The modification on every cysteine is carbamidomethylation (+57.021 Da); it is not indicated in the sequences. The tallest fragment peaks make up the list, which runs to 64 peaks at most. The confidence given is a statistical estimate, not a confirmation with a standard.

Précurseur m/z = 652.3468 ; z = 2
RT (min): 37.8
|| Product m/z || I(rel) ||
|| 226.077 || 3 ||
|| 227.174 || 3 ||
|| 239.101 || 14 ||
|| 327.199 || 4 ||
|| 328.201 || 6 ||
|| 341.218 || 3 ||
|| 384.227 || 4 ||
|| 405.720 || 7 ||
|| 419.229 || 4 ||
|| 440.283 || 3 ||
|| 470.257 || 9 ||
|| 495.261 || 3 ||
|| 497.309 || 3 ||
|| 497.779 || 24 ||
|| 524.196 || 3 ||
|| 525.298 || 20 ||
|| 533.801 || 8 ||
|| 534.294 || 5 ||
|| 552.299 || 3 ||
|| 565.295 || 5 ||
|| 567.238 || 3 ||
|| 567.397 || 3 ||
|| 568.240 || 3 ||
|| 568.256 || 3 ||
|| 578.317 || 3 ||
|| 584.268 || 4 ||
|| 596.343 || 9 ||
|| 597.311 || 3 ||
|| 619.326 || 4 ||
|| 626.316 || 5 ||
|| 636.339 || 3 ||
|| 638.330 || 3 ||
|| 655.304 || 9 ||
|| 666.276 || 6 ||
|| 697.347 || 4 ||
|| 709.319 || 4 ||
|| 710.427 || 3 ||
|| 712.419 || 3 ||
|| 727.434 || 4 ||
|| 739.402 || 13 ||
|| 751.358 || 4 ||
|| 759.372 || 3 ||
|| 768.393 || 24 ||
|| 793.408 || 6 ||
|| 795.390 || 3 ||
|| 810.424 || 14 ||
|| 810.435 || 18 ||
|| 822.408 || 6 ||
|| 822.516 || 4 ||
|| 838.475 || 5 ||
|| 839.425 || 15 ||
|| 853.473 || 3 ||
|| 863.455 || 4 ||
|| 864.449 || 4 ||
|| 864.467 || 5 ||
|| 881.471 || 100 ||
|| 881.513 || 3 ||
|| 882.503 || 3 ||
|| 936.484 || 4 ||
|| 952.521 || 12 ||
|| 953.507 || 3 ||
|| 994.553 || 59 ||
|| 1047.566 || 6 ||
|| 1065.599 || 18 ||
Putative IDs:
1) IINEPTAAALAYG | almost certain
Formula: C59H94N14O19
Monoisotopic mass: 1302.6820 Da
Mass error: -2.2 ppm
Matched intensity: 49%
Bonds covered: 9 of 12
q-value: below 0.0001
Protein's organism: Caulobacter vibrioides
Observed mass: 1302.679 Da
Specificity: one end was not made by the enzyme
Peak identities:
239.10 → y2
565.30 → y6
636.34 → y7
227.17 → b2
341.22 → b3
470.26 → b4
739.40 → b7
810.44 → b8
881.47 → b9
994.55 → b10
1065.60 → b11
793.41 → b8-NH3
863.46 → b9-H2O
864.45 → b9-NH3
1047.57 → b11-H2O
853.47 → a9
419.23 → ALAY internal

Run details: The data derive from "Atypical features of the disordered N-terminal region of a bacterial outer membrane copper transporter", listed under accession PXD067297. The material is from Caulobacter vibrioides NA1000. Recorded for this sample: strain: NA1000; medium: PYE. Protease: trypsin. These spectra were measured on timsTOF Pro.